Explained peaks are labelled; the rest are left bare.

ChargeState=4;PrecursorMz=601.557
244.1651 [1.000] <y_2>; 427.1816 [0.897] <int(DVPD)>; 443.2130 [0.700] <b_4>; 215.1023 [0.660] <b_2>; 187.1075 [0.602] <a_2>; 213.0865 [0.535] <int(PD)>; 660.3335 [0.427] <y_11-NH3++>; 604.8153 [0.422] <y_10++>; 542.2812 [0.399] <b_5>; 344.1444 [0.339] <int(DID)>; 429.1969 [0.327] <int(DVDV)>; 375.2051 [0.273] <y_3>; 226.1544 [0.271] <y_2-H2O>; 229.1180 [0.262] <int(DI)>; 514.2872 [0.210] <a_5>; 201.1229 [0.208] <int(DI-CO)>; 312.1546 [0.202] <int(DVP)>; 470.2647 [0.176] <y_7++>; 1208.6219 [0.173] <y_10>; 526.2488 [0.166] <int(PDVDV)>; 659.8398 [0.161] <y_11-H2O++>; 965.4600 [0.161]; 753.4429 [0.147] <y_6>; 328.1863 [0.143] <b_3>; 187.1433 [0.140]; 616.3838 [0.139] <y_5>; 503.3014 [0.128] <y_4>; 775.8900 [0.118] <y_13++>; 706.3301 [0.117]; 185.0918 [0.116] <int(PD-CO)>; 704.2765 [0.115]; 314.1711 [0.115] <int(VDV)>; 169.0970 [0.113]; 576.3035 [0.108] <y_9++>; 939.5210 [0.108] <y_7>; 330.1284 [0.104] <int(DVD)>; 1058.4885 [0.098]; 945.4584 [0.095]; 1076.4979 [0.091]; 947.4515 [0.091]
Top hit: VDIDVPDVDVQGPDWHLKMPK
Match confidence: toss-up, 60%
Not ruled out: VDIDVPDVN[Deamidated]VQGPDWHLKMPK, long shot, 20%; VDIDVPDVNVQ[Deamidated]GPDWHLKMPK, long shot, 10%
Measured neutral mass: 2402.199 Da

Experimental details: Species of origin: Homo sapiens. Experimental condition: clinical group: rheumatoid arthritis; material: CD14+ monocytes; method: LC-MS/MS Q Exactive. Proteolytic enzyme: trypsin. Spectra were acquired by HCD fragmentation.